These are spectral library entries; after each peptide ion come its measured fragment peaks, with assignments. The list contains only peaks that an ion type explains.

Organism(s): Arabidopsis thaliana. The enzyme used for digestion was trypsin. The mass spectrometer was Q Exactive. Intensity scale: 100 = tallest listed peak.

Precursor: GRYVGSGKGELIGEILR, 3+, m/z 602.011
> 422.723 = 19.0 "b9-H2O²⁺"
> 431.732 = 16.6 "b9²⁺"
> 476.265 = 11.1 "b4"
> 487.249 = 6.6 "b10-H2O²⁺"
> 496.251 = 37.2 "b10²⁺"
> 533.280 = 7.0 "b5"
> 543.788 = 6.6 "b11-H2O²⁺"
> 552.791 = 31.1 "b11²⁺"
> 564.348 = 3.5 "y10²⁺"
> 587.353 = 100.0 "y5"
> 592.326 = 6.8 "a6"
> 596.006 = 17.0 "precursor-H2O³⁺"
> 609.338 = 9.9 "b12²⁺"
> 620.319 = 15.3 "b6"
> 649.345 = 12.1 "a7"
> 664.884 = 2.5 "y13²⁺"
> 677.338 = 41.6 "b7"
> 700.440 = 82.4 "y6"
> 805.435 = 24.5 "b8"
> 813.523 = 47.2 "y7"
> 862.454 = 5.8 "b9"
> 942.569 = 17.7 "y8"
> 963.502 = 5.9 "a10"
> 981.572 = 5.4 "y9-H2O"
> 991.500 = 11.7 "b10"
> 999.589 = 78.5 "y9"
> 1104.588 = 7.9 "b11"
Confidence: 99%